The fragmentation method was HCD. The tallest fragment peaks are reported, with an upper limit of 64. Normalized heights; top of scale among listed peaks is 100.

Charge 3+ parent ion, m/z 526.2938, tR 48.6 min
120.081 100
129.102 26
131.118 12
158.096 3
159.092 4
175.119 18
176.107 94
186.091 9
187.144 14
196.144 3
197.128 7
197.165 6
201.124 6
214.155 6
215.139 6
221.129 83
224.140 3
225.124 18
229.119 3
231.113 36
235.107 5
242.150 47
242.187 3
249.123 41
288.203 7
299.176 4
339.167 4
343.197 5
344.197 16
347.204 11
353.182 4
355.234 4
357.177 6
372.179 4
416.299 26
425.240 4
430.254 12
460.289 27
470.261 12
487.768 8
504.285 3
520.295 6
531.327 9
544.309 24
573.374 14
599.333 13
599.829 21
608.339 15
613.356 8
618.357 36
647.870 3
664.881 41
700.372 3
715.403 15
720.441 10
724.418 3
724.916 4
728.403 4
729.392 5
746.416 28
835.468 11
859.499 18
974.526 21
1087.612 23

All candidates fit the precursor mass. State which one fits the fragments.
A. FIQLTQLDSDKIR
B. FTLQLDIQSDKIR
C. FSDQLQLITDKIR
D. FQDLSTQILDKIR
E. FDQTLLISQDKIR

Final answer: B, FTLQLDIQSDKIR. In terms of matched b and y ions, the counts are 8 for A, 16 for B, 6 for C, 5 for D and 8 for E.

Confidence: 0.99
Ions assigned: 120.081 imm. F, 175.119 y1, 187.144 int TL-CO, 197.128 int TL-H2O, 201.124 int LD-CO, 214.155 int LQ-CO, 215.139 int TL, 221.129 a2, 229.119 int LD, 231.113 b2-H2O, 242.150 int LQ, 242.187 int KI, 249.123 b2, 288.203 y2, 343.197 int TLQ, 344.197 b3-H2O, 355.234 int LQL, 357.177 int QLD, 416.299 y3, 430.254 y7²⁺, 470.261 int LQLD, 487.768 y8²⁺, 520.295 precursor-H2O³⁺, 531.327 y4, 544.309 y9²⁺, 599.333 y10-H2O²⁺, 599.829 y10-NH3²⁺, 608.339 y10²⁺, 618.357 y5, 664.881 y11²⁺, 700.372 b6-H2O, 715.403 y12²⁺, 728.403 y6-H2O, 729.392 y6-NH3, 746.416 y6, 859.499 y7, 974.526 y8, 1087.612 y9